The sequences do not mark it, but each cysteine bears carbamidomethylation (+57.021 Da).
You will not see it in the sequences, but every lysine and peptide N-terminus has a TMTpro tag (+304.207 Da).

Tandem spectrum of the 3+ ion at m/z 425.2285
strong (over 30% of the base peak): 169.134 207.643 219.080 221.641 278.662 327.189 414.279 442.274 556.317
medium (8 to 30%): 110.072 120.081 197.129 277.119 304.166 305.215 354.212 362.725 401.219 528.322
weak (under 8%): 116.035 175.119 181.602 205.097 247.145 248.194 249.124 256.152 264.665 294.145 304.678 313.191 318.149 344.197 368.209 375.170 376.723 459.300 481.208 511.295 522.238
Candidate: HNPVFGVMS[Dehydrated]
Confidence in the match: high
Mods: dehydration on S9 | Elemental formula: C52[13C]7H89N13[15N]2O14S | Mass error: +2.1 ppm | Intensity explained: 77% | Residues whose order the peaks leave open: M8-S9
Ions assigned:
219.08  y2
318.15  y3
375.17  y4
522.24  y5
442.27  b1
221.64  b1++
556.32  b2
278.66  b2++
327.19  b3++
376.72  b4++
368.21  b4-NH3++
414.28  a1
528.32  a2
169.13  internal-PV-CO
197.13  internal-PV
205.10  internal-FG
247.15  internal-VF
304.17  internal-VFG
344.20  internal-PVF
401.22  internal-PVFG
110.07  Imm-H
120.08  Imm-F
305.22  whole tag

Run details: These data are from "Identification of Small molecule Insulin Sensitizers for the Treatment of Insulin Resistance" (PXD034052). Sample source (organism): Mus musculus. The protease used was trypsin. Peptides were fragmented with HCD and the spectra were recorded on Orbitrap Eclipse.